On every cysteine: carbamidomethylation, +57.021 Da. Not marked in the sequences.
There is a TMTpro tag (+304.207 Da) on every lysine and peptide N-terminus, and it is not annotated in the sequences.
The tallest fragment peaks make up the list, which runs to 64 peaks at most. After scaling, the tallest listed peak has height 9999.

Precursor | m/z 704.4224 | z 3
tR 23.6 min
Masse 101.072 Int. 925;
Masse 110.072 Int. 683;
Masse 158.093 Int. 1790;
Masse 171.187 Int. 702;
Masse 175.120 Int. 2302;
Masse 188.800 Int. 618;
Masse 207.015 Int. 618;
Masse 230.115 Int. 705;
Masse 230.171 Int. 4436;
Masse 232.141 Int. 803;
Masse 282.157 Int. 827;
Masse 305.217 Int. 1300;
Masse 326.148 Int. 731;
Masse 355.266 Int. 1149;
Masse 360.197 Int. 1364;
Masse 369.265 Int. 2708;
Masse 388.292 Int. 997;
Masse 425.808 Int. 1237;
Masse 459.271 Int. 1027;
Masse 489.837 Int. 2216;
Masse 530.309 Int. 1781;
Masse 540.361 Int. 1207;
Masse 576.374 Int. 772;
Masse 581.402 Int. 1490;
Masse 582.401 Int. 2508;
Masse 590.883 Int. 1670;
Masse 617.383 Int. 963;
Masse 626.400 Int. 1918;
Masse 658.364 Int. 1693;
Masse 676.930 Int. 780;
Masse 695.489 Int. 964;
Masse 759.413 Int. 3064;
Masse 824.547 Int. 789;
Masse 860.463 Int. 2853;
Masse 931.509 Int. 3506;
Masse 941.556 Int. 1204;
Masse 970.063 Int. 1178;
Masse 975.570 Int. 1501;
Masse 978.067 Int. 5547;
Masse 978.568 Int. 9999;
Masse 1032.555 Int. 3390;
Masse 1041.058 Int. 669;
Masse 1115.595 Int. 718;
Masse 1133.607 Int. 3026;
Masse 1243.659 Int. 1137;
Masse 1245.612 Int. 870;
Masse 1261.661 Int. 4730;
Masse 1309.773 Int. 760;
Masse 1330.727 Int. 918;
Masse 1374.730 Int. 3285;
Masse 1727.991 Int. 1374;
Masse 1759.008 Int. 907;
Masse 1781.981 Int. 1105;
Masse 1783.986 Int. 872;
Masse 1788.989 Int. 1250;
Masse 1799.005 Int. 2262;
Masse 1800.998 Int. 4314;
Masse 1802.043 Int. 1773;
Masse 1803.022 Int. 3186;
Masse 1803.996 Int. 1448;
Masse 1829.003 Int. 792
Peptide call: KIQTTATTQAVQGR
P(correct): 99%
Calculated mass: 2110.2355 Da
Precursor error: +4.6 ppm
Cleavages seen: 13 of 13
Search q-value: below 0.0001
Source protein: Neurobeachin (Nbea, Q9EPN1)
Species: Mus musculus
Observed mass: 2110.245 Da
Order taken from the database: none
Assigned peaks:
ion	m/z
imm(Q)	101.072
y(1)-NH3	158.093
y(1)	175.120
QT internal	230.115
y(2)	232.141
tag ion	305.217
y(3)	360.197
b(1)++	369.265
b(2)++	425.808
y(4)	459.271
b(3)++	489.837
y(5)	530.309
b(4)++	540.361
b(5)++	590.883
b(6)++	626.400
y(6)	658.364
b(7)++	676.930
y(7)	759.413
y(8)	860.463
y(9)	931.509
y(10)	1032.555
y(11)-H2O	1115.595
y(11)	1133.607
y(12)-H2O	1243.659
y(12)	1261.661
y(13)	1374.730

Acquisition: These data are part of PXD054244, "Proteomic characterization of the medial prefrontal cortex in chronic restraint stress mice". Organism: Mus musculus. Protease for the digest: trypsin. MS/MS acquired on Orbitrap Fusion Lumos.